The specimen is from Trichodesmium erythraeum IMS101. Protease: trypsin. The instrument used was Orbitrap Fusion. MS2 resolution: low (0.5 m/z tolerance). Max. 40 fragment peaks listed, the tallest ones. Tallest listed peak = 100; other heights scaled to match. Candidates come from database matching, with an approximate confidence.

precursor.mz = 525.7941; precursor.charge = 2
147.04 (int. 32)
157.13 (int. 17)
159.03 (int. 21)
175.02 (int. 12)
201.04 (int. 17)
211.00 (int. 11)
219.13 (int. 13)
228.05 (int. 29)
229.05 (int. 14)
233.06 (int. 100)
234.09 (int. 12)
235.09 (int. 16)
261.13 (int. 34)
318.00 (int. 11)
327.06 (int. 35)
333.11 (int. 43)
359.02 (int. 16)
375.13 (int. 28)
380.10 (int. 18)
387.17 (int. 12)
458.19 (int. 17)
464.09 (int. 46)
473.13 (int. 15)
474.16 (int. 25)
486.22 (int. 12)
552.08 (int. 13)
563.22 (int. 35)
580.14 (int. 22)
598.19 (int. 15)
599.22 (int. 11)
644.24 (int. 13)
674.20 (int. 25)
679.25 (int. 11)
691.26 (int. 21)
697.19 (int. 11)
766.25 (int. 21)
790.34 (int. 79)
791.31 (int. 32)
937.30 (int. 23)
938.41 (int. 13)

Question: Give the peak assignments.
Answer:
147.04: y1
333.11: y2
464.09: y3
563.22: y4
691.26: y5
790.34: y6
937.30: y7
261.13: b2
233.06: a2
159.03: imm(W)
791.31: y6 iso1
938.41: y7 iso1

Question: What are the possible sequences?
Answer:
1. IFVQVMWK (99%)

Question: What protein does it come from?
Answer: DUF3067 domain-containing protein (Tery_1800, Q114L5), residues 29 to 36.

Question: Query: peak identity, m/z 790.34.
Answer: m/z 790.34: y6, the last 6 residues (VQVMWK), charge 1+.

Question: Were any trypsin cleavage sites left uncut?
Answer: No site was missed.